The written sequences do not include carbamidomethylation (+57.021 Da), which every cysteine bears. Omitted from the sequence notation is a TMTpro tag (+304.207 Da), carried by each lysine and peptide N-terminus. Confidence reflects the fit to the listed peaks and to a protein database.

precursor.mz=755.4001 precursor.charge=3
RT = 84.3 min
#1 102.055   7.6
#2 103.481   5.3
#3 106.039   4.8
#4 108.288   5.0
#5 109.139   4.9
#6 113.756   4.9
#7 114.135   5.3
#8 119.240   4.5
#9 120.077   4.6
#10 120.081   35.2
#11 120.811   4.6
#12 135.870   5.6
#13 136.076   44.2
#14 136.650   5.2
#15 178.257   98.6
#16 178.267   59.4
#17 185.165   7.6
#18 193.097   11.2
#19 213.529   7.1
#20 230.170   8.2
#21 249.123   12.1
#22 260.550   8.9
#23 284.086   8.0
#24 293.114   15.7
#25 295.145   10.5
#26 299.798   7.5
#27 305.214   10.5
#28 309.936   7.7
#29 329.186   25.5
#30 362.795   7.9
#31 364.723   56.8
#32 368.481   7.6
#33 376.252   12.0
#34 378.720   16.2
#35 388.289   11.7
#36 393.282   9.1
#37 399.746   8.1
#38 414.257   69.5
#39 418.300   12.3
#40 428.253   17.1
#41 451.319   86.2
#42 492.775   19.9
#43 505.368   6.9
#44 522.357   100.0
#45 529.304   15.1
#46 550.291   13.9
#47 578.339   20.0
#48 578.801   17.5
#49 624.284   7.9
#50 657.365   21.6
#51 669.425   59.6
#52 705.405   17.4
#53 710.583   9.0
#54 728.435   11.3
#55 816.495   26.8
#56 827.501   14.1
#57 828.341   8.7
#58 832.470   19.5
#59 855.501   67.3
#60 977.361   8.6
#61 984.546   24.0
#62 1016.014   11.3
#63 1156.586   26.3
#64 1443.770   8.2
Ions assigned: {"102.055": "imm(E)", "120.081": "imm(F)", "136.076": "imm(Y)", "293.114": "int(YE)", "295.145": "int(FF)", "305.214": "whole tag", "329.186": "b3^2+", "376.252": "b1", "378.720": "b4^2+", "428.253": "b5^2+", "451.319": "y1", "492.775": "b6^2+", "522.357": "y2", "529.304": "b2", "550.291": "b7^2+", "578.801": "b8^2+", "657.365": "b3", "669.425": "y3", "816.495": "y4", "827.501": "a5", "855.501": "b5", "984.546": "b6", "1156.586": "b8"}
Best candidate: AH[Oxidation]QVVEDGYEFFAK
Certainty: 90%
Calculated mass: 2263.1770 Da; Backbone bonds with an ion: 12 of 13; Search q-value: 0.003

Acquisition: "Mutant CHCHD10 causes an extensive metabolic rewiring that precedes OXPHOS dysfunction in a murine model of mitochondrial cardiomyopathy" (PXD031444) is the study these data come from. The origin of the sample is Mus musculus. Conditions of this sample: material: heart. The protease used was trypsin. For these measurements the instrument was Orbitrap Fusion Lumos and fragmentation was done by HCD.